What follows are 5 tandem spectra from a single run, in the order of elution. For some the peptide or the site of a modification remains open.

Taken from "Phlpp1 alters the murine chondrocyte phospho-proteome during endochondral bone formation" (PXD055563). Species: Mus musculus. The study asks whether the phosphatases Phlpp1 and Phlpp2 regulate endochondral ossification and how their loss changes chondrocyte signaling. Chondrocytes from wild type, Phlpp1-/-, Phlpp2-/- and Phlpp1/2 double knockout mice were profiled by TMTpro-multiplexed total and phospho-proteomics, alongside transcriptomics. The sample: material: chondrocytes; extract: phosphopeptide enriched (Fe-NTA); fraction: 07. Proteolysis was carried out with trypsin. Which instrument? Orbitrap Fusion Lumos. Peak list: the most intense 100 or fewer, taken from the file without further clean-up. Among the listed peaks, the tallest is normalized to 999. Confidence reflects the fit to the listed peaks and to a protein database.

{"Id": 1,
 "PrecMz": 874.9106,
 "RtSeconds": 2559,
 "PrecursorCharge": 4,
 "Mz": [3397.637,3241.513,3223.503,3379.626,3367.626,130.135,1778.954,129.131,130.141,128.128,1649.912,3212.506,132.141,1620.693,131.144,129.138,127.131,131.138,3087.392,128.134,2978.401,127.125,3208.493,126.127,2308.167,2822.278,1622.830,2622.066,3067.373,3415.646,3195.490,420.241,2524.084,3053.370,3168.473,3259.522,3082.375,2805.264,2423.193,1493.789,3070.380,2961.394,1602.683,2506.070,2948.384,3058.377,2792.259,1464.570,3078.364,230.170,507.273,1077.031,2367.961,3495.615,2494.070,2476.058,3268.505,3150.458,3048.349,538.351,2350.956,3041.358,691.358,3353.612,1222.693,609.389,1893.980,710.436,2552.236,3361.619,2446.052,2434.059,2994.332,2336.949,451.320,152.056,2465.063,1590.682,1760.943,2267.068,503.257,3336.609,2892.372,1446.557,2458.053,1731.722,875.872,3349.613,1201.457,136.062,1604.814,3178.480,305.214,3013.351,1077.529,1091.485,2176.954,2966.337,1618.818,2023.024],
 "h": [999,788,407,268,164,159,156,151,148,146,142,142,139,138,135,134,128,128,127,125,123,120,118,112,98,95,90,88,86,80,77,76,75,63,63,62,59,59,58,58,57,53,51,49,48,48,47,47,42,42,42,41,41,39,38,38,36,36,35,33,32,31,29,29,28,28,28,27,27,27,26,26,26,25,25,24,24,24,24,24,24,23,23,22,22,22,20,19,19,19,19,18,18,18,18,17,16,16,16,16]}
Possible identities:
1. (+304.21)-DSPSS(+79.97)SEDREEDEPSSRPVTSQTASK(+304.21) (favoured)
2. (+304.21)-DSPSSS(+79.97)EDREEDEPSSRPVTSQTASK(+304.21) (outside chance)
Organism: Mus musculus
Identified fragments for the leading candidate:
- reporter, 126.13
- reporter, 127.13
- reporter, 127.13
- reporter, 128.13
- reporter, 128.13
- reporter, 129.13
- reporter, 129.14
- reporter, 130.14
- reporter, 130.14
- reporter, 131.14
- reporter, 131.14
- reporter, 132.14
- tag ion, 305.21
- b1, 420.24
- y1, 451.32
- b2, 507.27
- y2, 538.35
- y3, 609.39
- b4, 691.36
- y4, 710.44
- b8-H3PO4, 1091.49
- y9, 1222.69
- b12-H3PO4, 1620.69
- y13, 1649.91
- y14-H2O, 1760.94
- y14, 1778.95
- y15, 1893.98
- y16, 2023.02
- b17-H3PO4, 2176.95
- y18, 2308.17
- y19, 2423.19
- y20, 2552.24
- y24-H3PO4, 2892.37

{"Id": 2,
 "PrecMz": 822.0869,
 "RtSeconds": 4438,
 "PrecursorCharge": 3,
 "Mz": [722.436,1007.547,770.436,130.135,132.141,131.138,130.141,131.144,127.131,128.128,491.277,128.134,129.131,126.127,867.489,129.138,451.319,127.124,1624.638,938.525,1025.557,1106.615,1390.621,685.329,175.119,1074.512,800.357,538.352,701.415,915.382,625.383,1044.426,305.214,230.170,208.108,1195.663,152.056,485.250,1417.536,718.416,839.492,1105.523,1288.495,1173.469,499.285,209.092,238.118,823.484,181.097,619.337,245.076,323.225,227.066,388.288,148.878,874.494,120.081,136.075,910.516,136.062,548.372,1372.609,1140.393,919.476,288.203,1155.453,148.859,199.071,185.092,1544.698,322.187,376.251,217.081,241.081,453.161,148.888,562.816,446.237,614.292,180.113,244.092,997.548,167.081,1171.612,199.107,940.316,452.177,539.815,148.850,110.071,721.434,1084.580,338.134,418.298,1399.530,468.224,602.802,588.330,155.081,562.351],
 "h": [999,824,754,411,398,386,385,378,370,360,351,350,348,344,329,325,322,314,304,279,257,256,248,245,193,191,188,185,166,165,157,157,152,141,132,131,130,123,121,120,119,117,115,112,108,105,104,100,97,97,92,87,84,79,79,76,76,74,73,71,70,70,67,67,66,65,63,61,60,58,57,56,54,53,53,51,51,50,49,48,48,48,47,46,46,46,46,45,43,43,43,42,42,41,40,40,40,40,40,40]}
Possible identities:
1. (+304.21)-DAPIS(+79.97)PASVASSSSTPSSK(+304.21) (secure)
Modifications: a TMTpro tag on the N-terminus, phosphorylation on S5 and a TMTpro tag on K19; Elemental formula: C89[13C]14H173N22[15N]4O40P; Organism: Mus musculus; Order not shown by the fragments: D1-A2, S5-A10, S14-T15
Identified fragments:
- reporter, 126.13
- reporter, 127.12
- reporter, 127.13
- reporter, 128.13
- reporter, 128.13
- reporter, 129.13
- reporter, 129.14
- reporter, 130.14
- reporter, 130.14
- reporter, 131.14
- reporter, 131.14
- reporter, 132.14
- tag ion, 305.21
- y1, 451.32
- b2, 491.28
- y2, 538.35
- b3, 588.33
- y3, 625.38
- b4, 701.42
- y4, 722.44
- b5-H3PO4, 770.44
- b6-H3PO4, 867.49
- y6, 910.52
- b7-H3PO4, 938.53
- y7, 997.55
- b8-H3PO4, 1025.56
- y8, 1084.58
- b8-H2O, 1105.52
- y9, 1171.61
- b10-H3PO4, 1195.66

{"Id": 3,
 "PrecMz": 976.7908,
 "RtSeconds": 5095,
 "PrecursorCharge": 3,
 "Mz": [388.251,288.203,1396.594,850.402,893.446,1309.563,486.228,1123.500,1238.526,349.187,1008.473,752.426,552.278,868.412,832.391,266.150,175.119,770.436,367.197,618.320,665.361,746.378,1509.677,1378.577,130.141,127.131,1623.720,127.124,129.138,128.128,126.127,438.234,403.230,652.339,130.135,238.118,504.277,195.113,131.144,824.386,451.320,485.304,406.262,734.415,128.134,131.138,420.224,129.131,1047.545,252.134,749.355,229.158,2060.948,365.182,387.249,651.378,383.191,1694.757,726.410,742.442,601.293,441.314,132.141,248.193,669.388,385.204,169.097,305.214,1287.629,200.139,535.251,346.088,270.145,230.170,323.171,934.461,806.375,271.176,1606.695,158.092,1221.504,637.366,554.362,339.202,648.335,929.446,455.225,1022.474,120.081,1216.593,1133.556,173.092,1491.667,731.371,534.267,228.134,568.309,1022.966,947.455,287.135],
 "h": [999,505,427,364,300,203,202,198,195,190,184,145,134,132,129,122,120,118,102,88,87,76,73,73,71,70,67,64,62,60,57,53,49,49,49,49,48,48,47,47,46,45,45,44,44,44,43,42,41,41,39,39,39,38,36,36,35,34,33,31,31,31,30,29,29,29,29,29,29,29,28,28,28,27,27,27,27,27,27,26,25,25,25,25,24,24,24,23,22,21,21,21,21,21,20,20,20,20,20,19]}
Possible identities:
1. (+304.21)-T(+79.97)PPSTPPATANLSADDDFQNTDLR (secure)
Modifications: a TMTpro tag on the N-terminus and phosphorylation on T1; Elemental formula: C115[13C]7H192N31[15N]2O48P; Organism: Mus musculus; Order not shown by the fragments: P2-T5, P6-A8
Identified fragments:
- imm F, 120.08
- reporter, 126.13
- reporter, 127.12
- reporter, 127.13
- reporter, 128.13
- reporter, 128.13
- reporter, 129.13
- reporter, 129.14
- reporter, 130.14
- reporter, 130.14
- reporter, 131.14
- reporter, 131.14
- reporter, 132.14
- y1-NH3, 158.09
- internal PA, 169.10
- internal AT, 173.09
- y1, 175.12
- internal PP, 195.11
- internal NL-CO, 200.14
- internal NL, 228.13
- internal PAT-H2O, 252.13
- internal PPA, 266.15
- internal PAT, 270.15
- y2-NH3, 271.18
- internal TAN, 287.14
- y2, 288.20
- tag ion, 305.21
- internal DDD, 346.09
- y6-NH3++, 365.18
- internal TPPA, 367.20
- internal PPST, 383.19
- y3, 403.23
- internal PPATA, 438.23
- internal PATAN, 455.23
- b2-H3PO4, 485.30
- b1, 486.23
- y4, 504.28
- internal PPATAN, 552.28
- internal PATANL, 568.31
- y5-NH3, 601.29
- y5, 618.32
- a3, 652.34
- b4-H3PO4, 669.39
- y6, 746.38
- b4-H2O, 749.36
- b5-H3PO4, 770.44
- b5-H2O, 850.40
- b5, 868.41
- y7, 893.45
- b6-H2O, 947.46
- y8, 1008.47
- y19-NH3++, 1022.47
- y9, 1123.50
- b8, 1133.56
- b9-H2O, 1216.59
- y10-NH3, 1221.50
- y10, 1238.53
- b10-H2O, 1287.63
- y11, 1309.56
- y12-H2O, 1378.58
- y12, 1396.59
- y13-H2O, 1491.67
- y13, 1509.68
- y14-NH3, 1606.70
- y14, 1623.72
- y15, 1694.76
- y19, 2060.95

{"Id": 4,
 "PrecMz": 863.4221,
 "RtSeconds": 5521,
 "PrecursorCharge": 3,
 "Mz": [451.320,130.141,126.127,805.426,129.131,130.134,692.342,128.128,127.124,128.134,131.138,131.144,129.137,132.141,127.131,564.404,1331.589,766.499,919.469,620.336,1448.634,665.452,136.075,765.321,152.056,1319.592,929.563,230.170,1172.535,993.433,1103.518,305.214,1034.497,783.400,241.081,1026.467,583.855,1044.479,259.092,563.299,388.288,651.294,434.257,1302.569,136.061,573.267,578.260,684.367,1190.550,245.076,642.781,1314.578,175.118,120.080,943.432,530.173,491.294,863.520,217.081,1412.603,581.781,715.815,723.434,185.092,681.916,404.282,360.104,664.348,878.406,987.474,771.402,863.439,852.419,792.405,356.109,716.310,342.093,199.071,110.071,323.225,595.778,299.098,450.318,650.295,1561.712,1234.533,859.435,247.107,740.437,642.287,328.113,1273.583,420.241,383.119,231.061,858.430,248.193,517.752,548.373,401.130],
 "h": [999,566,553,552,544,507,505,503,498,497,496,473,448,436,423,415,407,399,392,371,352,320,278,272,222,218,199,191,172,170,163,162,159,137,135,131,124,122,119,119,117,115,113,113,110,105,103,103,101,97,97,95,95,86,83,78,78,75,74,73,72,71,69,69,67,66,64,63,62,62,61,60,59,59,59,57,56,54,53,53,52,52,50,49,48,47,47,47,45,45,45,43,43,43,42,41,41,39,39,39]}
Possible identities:
1. (+304.21)-EEELNDS(+79.97)SEELYTTIK(+304.21) (probable)
2. (+304.21)-EEELNDSS(+79.97)EELYTTIK(+304.21) (outside chance)
Modifications: a TMTpro tag on the N-terminus, phosphorylation on S7 and a TMTpro tag on K16; Elemental formula: C96[13C]14H177N20[15N]4O44P; Organism: Mus musculus; Order not shown by the fragments: S7-L11
Identified fragments for the leading candidate:
- reporter, 126.13
- reporter, 127.12
- reporter, 127.13
- reporter, 128.13
- reporter, 128.13
- reporter, 129.13
- reporter, 129.14
- reporter, 130.13
- reporter, 130.14
- reporter, 131.14
- reporter, 131.14
- reporter, 132.14
- imm Y, 136.08
- internal SE-H2O, 199.07
- internal SE, 217.08
- internal EE-H2O, 241.08
- internal EE, 259.09
- tag ion, 305.21
- b1, 434.26
- y1, 451.32
- b2, 563.30
- y2, 564.40
- a3, 664.35
- y3, 665.45
- b3, 692.34
- y4, 766.50
- b4, 805.43
- b5, 919.47
- y5, 929.56
- b6, 1034.50
- b7-H3PO4, 1103.52
- b8-H3PO4, 1190.55
- b9-H3PO4, 1319.59
- b10-H3PO4, 1448.63
- b11-H3PO4, 1561.71

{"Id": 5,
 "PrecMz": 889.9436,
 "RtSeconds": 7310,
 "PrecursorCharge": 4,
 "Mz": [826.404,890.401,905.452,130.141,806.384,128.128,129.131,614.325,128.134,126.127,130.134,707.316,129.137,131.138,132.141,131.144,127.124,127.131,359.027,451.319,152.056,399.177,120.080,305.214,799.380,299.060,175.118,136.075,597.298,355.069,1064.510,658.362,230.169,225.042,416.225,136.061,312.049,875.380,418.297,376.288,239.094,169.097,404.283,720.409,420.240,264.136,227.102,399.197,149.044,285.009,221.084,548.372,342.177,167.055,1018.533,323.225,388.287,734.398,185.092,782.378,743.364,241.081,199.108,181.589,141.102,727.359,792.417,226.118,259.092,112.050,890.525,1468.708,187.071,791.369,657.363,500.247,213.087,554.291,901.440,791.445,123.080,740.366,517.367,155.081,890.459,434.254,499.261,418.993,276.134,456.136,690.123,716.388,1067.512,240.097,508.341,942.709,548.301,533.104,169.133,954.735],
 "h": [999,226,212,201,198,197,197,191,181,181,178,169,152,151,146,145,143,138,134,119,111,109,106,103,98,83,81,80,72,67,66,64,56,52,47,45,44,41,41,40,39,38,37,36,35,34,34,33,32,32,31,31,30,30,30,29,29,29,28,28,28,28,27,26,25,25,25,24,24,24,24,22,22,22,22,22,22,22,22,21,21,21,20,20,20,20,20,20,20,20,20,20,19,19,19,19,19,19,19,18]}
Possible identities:
1. (+304.21)-DGDDVVIIGLFQGDGDPAYLQYQDAANNLR (probable)
Modifications: a TMTpro tag on the N-terminus; Elemental formula: C150[13C]7H239N39[15N]2O53; Organism: Mus musculus; Order not shown by the fragments: G2-D4, I8-A18, Y19-Q21, Q23-D24, A25-L29
Identified fragments:
- imm F, 120.08
- reporter, 126.13
- reporter, 127.12
- reporter, 127.13
- reporter, 128.13
- reporter, 128.13
- reporter, 129.13
- reporter, 129.14
- reporter, 130.13
- reporter, 130.14
- reporter, 131.14
- reporter, 131.14
- reporter, 132.14
- imm Y, 136.08
- y1, 175.12
- tag ion, 305.21
- internal NNL, 342.18
- b1, 420.24
- y4-NH3, 499.26
- y6, 658.36
- b4, 707.32
- b5, 806.38
- y8, 901.44
- b6, 905.45
- b7, 1018.53
- y9, 1064.51
- y12, 1468.71